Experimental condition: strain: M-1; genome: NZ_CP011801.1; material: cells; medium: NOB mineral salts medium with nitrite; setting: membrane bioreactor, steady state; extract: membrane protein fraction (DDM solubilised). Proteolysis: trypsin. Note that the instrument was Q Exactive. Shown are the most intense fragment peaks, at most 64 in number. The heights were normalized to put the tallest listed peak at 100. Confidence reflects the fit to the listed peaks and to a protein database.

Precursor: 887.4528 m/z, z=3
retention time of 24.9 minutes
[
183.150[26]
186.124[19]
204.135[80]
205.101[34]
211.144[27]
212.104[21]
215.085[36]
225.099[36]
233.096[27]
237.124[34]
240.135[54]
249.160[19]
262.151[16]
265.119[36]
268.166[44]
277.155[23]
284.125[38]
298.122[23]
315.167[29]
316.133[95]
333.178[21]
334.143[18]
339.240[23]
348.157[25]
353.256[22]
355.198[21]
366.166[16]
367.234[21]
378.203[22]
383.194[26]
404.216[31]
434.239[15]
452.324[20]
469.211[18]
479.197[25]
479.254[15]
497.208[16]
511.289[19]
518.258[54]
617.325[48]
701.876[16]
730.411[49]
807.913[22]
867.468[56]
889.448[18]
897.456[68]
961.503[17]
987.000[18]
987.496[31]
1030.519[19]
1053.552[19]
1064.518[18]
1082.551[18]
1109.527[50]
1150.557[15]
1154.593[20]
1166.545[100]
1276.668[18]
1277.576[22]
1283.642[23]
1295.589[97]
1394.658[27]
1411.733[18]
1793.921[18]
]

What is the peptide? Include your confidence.
MTTYLEKPADVKETWHLVNAEGK [confident]

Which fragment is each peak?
[(204.135, "y2+"), (333.178, "y3+"), (404.216, "y4+"), (518.258, "y5+"), (617.325, "y6+"), (730.411, "y7+"), (867.468, "y8+"), (434.239, "y8++"), (1053.552, "y9+"), (1154.593, "y10+"), (1283.642, "y11+"), (1411.733, "y12+"), (1793.921, "y16+"), (961.503, "y17++"), (233.096, "b2+"), (334.143, "b3+"), (497.208, "b4+"), (1150.557, "b10+"), (186.124, "y2-H2O+"), (315.167, "y3-H2O+"), (215.085, "b2-H2O+"), (316.133, "b3-H2O+"), (479.197, "b4-H2O+"), (205.101, "a2+"), (469.211, "a4+"), (237.124, "internal-TY-CO"), (249.160, "internal-YL-CO"), (265.119, "internal-TY"), (277.155, "internal-YL"), (284.125, "internal-PAD"), (348.157, "internal-TTY-H2O"), (355.198, "internal-EKP"), (366.166, "internal-TTY"), (378.203, "internal-TYL"), (383.194, "internal-PADV"), (479.254, "internal-TTYL"), (511.289, "internal-PADVK")]

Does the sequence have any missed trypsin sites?
1, namely after K12.

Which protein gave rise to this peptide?
Large ribosomal subunit protein uL13 (rplM, A0A0K2GC42), residues 1 to 23.

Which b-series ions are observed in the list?
b2, b3, b4 and b10.

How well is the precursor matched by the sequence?
The theoretical value, m/z 887.4511, yields a relative error of +1.9 ppm.